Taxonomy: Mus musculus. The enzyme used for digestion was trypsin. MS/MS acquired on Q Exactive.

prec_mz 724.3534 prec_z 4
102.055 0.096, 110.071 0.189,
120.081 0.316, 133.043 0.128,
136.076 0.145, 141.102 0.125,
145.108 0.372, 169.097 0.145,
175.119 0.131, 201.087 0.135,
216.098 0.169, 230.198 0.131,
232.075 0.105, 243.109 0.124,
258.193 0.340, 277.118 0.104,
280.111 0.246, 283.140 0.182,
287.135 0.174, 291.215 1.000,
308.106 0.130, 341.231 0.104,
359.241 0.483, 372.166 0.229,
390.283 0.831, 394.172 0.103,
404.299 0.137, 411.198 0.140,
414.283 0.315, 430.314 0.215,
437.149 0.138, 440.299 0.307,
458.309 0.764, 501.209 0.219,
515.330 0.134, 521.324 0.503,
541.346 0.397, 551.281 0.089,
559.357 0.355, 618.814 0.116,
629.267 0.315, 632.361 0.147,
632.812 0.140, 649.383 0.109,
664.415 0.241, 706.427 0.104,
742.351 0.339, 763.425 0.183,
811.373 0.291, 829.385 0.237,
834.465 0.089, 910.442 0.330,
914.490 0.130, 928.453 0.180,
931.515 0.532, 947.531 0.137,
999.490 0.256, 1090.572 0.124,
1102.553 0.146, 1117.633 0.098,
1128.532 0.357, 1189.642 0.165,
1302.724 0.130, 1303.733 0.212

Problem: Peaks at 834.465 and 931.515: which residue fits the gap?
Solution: The gap equals 97.050 and corresponds to proline (P), which has a residue mass of 97.053.

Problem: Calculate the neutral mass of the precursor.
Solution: (m/z − 1.00728) × 4 = 2893.384 Da.

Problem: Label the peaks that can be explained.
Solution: y1 +K[+144.1021] at 291.22, y2 +V at 390.28, y3 +M at 521.32, y4 +Q at 649.38, y5 +N at 763.43, y6 +A at 834.47, y7 +P at 931.52, b3 +AYH at 372.17, b4 +E at 501.21, b5 +Q at 629.27, b6 +L at 742.35, b7 +S at 829.39, b8 +V at 928.45, b9 +A at 999.49, b10 +E at 1128.53, y4-NH3 at 632.36, y7-NH3 at 914.49, b7-H2O at 811.37, b8-H2O at 910.44, internal PA-CO at 141.10, internal PA at 169.10, internal AE at 201.09, internal TN at 216.10, internal AC[+57.0215] at 232.08, internal NQ at 243.11, internal FE at 277.12, internal C[+57.0215]F-CO at 280.11, internal PAN at 283.14, internal TNA at 287.14, internal C[+57.0215]F at 308.11, internal PANQ at 411.20, internal C[+57.0215]FE at 437.15, imm(E) at 102.06, imm(H) at 110.07, imm(F) at 120.08, imm(C(cam)) at 133.04, imm(Y) at 136.08, cleaved tag at 145.11

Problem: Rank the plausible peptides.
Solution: AYHEQLSVAEITNAC[+57.0215]FEPANQMVK[+144.1021]
Estimated probability: 0.99
Could also be: none close

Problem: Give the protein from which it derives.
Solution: Tubulin alpha-1A chain (Tuba1a, P68369), residues 281 to 304 (other genes whose proteins hold it: 4).

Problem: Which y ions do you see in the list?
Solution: y1, y2, y3, y4, y5, y6 and y7.

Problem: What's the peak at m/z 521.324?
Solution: Assignment for m/z 521.324: y3, i.e. the last 3 residues (MVK), charge 1+.

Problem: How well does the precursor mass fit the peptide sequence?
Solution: Theory gives m/z 724.3538; the error is then -0.5 ppm.